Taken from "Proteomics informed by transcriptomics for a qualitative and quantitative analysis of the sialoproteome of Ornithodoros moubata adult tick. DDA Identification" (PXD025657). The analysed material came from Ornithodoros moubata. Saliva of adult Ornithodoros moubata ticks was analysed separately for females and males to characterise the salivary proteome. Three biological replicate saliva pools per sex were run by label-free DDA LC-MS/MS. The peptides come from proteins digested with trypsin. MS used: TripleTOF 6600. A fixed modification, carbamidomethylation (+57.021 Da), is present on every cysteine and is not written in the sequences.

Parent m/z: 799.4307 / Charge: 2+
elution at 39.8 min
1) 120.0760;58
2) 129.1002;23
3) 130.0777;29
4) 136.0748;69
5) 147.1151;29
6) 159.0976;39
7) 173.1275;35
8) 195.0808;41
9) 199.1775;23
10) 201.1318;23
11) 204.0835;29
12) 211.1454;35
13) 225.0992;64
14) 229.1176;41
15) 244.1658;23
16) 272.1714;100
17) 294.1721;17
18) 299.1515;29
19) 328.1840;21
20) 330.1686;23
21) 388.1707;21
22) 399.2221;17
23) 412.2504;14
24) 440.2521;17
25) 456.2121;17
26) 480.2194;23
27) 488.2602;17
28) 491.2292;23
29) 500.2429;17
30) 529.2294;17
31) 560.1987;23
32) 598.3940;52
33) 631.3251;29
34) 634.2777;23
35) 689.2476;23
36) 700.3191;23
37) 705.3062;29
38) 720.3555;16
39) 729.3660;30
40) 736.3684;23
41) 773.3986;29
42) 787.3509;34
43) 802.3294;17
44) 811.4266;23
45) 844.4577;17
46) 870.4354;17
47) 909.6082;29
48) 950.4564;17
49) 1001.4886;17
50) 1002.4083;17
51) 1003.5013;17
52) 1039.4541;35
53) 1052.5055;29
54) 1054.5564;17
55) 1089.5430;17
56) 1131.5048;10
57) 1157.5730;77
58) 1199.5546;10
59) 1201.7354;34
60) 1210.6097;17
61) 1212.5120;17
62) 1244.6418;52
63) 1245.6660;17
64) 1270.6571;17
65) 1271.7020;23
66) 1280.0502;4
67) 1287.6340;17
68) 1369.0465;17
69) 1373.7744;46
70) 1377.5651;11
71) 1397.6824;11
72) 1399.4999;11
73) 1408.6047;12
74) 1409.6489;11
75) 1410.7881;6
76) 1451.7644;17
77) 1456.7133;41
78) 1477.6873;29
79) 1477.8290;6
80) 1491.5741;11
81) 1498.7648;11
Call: SHGDYELVVPLAGLK
Assignment confidence: 0.98
Molecular formula: C73H116N18O22; Monoisotopic mass: 1596.8512 Da; Intensity explained: 19%; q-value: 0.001; Taxon: Ornithodoros moubata; Order taken from the database: S1-H2, G3-D4, Y5-E6, P10-L11, A12-L14
What each peak is:
- y1, 147.1151
- y6, 598.3940
- y9, 909.6082
- y11, 1201.7354
- y13, 1373.7744
- b2, 225.0992
- b6, 689.2476
- b7, 802.3294
- b11, 1210.6097
- b14, 1451.7644
- imm. Y, 136.0748